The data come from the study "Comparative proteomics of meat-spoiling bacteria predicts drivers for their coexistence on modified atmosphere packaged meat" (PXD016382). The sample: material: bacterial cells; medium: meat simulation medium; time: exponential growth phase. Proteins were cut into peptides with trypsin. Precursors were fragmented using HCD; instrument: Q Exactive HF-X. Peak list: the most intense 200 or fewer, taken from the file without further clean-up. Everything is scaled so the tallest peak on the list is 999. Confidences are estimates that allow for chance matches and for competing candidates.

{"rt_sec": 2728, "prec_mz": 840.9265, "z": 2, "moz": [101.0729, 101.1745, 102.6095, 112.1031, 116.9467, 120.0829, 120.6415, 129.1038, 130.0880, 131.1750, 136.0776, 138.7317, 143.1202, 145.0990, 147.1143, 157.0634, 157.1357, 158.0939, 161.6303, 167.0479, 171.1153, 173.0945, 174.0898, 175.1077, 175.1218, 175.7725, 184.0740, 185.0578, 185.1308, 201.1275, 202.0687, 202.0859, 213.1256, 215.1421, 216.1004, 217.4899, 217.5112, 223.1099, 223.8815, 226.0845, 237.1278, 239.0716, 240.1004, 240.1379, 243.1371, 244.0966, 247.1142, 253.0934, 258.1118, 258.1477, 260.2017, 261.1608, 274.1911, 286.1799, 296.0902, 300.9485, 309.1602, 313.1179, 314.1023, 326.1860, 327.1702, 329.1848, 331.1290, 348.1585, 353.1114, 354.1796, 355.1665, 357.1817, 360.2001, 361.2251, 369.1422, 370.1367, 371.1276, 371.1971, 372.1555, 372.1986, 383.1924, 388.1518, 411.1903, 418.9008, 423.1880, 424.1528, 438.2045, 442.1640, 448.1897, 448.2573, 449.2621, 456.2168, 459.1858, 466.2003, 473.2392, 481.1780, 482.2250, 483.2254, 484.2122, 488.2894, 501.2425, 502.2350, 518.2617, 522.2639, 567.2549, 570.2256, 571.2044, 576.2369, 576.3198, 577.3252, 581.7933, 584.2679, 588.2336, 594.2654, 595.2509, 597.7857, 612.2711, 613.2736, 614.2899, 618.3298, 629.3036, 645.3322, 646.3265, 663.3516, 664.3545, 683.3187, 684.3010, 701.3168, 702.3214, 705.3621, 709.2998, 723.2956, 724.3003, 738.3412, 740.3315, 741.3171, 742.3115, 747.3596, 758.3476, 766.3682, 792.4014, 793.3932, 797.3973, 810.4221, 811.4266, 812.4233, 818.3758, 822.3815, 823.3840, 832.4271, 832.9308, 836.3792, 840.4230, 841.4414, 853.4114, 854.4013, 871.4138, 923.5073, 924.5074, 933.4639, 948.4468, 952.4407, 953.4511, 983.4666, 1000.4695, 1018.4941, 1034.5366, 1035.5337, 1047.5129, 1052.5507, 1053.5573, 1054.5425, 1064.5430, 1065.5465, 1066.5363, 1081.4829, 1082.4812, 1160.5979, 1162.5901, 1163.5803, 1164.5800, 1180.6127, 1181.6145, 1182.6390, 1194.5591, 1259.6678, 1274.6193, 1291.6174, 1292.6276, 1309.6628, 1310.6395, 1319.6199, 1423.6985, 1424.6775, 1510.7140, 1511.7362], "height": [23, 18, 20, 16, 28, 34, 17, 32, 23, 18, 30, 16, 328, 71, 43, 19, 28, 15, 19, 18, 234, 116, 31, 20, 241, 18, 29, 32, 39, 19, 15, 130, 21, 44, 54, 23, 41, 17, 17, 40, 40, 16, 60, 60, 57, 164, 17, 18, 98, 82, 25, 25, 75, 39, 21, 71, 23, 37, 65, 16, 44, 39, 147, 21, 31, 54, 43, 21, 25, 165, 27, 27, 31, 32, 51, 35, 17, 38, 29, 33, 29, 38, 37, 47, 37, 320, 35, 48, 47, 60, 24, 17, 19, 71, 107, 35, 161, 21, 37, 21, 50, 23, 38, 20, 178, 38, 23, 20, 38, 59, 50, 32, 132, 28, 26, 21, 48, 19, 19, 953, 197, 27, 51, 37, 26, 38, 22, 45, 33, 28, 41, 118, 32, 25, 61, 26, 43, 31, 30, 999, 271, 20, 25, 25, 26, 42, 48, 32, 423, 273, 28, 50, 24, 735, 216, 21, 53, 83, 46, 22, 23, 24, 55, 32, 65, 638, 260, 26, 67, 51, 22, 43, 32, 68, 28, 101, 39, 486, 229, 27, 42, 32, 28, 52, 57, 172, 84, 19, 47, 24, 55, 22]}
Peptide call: GLSNEQELFSQSSVR
Estimated probability: 99%
Modified residues: none | Elemental formula: C70H113N21O27 | Intensity explained: 66% | Bond coverage: 13 of 14 | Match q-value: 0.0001 | Measured neutral mass: 1679.838 Da | Order not fixed by the main ion series: G1-L2
Matched peaks: y1 at 175.1218; y2 at 274.1911; y3 at 361.2251; y4 at 448.2573; y5 at 576.3198; y6 at 663.3516; y7 at 810.4221; y8 at 923.5073; y9 at 1052.5507; y10 at 1180.6127; y11 at 1309.6628; y12 at 1423.6985; b2 at 171.1153; b3 at 258.1477; b5 at 501.2425; b6 at 629.3036; b7 at 758.3476; b9 at 1018.4941; y1-NH3 at 158.0939; y6-NH3 at 646.3265; y7-NH3 at 793.3932; y9-H2O at 1034.5366; y9-NH3^2 at 518.2617; y10-NH3 at 1163.5803; y11-NH3 at 1292.6276; y13-NH3^2 at 747.3596; b3-H2O at 240.1379; b4-H2O at 354.1796; b4-NH3 at 355.1665; b5-H2O at 483.2254; b5-NH3 at 484.2122; b6-NH3 at 612.2711; b7-H2O at 740.3315; b7-NH3 at 741.3171; b8-H2O at 853.4114; b8-NH3 at 854.4013; a2 at 143.1202; a5 at 473.2392; internal SN-CO at 174.0898; internal SN-H2O at 184.0740; internal LS at 201.1275; internal SN at 202.0859; internal EL-CO at 215.1421; internal SQ at 216.1004; internal NE-H2O at 226.0845; internal EQ-H2O at 240.1004; internal EL at 243.1371; internal NE at 244.0966; internal EQ at 258.1118; internal SNE-H2O at 313.1179; internal SNE at 331.1290; internal QEL at 371.1971; internal NEQ at 372.1555; Q immonium at 101.0729; F immonium at 120.0829; y4 13C at 449.2621; y5 13C at 577.3252; b6-NH3 13C at 613.2736; y6 13C at 664.3545; y7 13C at 811.4266; y7 13C2 at 812.4233; y8 13C at 924.5074; y9-H2O 13C at 1035.5337; y9 13C at 1053.5573; y10-NH3 13C at 1164.5800; y10 13C at 1181.6145